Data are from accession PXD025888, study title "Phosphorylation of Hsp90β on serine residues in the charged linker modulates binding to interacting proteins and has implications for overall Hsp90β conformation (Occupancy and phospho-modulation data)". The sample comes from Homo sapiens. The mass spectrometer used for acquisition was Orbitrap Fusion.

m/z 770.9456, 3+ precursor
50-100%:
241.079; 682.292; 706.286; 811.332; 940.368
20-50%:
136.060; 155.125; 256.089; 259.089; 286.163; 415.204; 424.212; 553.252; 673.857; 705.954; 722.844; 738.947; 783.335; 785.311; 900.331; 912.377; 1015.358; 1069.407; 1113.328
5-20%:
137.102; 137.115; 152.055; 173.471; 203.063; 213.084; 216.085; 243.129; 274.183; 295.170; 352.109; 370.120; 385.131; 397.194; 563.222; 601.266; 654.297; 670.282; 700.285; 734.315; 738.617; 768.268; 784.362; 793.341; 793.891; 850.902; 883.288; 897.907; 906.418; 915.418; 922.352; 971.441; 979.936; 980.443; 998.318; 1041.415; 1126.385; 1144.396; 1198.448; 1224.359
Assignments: 155.125 = y1; 286.163 = y2; 415.204 = y3; 601.266 = y5; 768.268 = y6; 883.288 = y7; 998.318 = y8; 1113.328 = y9; 295.170 = b3; 424.212 = b4; 553.252 = b5; 682.292 = b6; 811.332 = b7; 940.368 = b8; 1069.407 = b9; 1198.448 = b10; 137.115 = y1-H2O; 397.194 = y3-H2O; 670.282 = y6-H3PO4; 785.311 = y7-H3PO4; 900.331 = y8-H3PO4; 1015.358 = y9-H3PO4; 1144.396 = y10-H3PO4; 1224.359 = y10-H2O; 654.297 = a6; 783.335 = a7; 912.377 = a8; 1041.415 = a9; 241.079 = internal EE-H2O; 259.089 = internal EE
Putative peptide: R[Label:13C(6)15N(4)]GAEEEEEEEDDDS[Phospho]GEEMK[Label:13C(6)15N(2)]
Confidence in the match: confident, 99%
Calculated monoisotopic mass: 2309.8122 Da
Share of listed intensity explained: 63%
Backbone bonds with an ion: 15 of 18
From protein: Dematin (DMTN, Q08495)
Measured neutral mass: 2309.815 Da
Residues the ladder does not order: R1-A3, G15-E16